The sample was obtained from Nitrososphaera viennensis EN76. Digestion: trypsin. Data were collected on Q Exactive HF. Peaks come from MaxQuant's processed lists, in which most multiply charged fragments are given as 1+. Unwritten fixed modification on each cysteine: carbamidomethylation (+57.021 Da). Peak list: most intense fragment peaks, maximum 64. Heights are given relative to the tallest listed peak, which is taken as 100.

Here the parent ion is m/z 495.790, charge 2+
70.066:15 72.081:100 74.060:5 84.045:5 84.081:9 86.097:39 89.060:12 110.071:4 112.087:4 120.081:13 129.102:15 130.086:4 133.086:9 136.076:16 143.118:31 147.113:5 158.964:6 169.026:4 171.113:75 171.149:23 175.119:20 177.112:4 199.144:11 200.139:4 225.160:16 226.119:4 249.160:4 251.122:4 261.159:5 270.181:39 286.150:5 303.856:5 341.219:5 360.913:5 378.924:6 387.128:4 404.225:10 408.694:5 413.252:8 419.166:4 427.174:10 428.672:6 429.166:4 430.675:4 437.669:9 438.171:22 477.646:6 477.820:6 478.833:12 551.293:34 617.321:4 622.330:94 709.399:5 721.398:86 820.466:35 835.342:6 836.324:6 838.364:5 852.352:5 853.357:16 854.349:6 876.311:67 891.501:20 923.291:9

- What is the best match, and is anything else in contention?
  - VAVVAFTQR 0.99

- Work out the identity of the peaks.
  72.08	Imm-V
74.06	Imm-T
84.05	Imm-Q-NH3
112.09	Imm-R-NH3
120.08	Imm-F
143.12	a2
171.11	b2
171.15	int VV-CO
175.12	y1
199.14	int VV
270.18	b3
286.15	y2-NH3
341.22	int AVVA
404.23	y3
551.29	y4
622.33	y5
721.40	y6
820.47	y7
891.50	y8

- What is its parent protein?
  30S ribosomal protein S3ae (rps3ae, A0A060HH27), residues 127 to 135.

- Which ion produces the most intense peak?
  The identity of the m/z 72.081 peak is Imm-V: the immonium ion of valine.

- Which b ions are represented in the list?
  b2 and b3.